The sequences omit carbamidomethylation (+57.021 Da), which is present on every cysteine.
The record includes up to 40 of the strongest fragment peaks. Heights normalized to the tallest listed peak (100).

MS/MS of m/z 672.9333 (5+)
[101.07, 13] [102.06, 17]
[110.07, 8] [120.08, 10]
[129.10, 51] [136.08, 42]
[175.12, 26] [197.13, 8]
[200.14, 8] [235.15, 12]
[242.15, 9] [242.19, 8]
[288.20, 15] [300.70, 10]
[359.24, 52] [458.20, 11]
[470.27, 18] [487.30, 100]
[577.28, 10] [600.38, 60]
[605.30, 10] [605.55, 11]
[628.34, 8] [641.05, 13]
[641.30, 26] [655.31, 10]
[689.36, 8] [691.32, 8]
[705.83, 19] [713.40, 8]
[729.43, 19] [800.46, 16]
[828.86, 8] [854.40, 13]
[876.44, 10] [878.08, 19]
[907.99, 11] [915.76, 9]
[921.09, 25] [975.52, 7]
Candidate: GALKEEVSSHDQEMDKLKEQYDAELQALR
Estimated probability: 90%
Other possibilities: none
Elemental formula: C142H230N40O52S
Theoretical neutral mass: 3359.6303 Da
Precursor mass error: -0.1 ppm
Matched intensity: 73%
Protein: Cingulin-like protein 1 (CGNL1, Q0VF96)
Protein positions: 765-793
Taxon: Homo sapiens
Order not fixed by the main ion series: G1-L3, K4-E6, V7-D11, M14-D15, K16-D22
Fragment annotation:
ion	m/z
a2	101.07
Imm-E	102.06
Imm-H	110.07
Imm-Y	136.08
y1	175.12
b3	242.15
internal-LK	242.19
y2	288.20
y5++	300.70
y3	359.24
y4-NH3	470.27
y4	487.30
b11++	577.28
y5	600.38
b6	628.34
b12++	641.30
b13++	705.83
y6	729.43
y7	800.46
b15++	828.86
b22+++	854.40
b23+++	878.08
b24+++	921.09

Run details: This one is from Homo sapiens. Recorded for this sample: material: kidney tissue; method: LC-MS/MS, Q Exactive HF. Digestion of the proteins employed trypsin. Tandem mass spectra were obtained by HCD.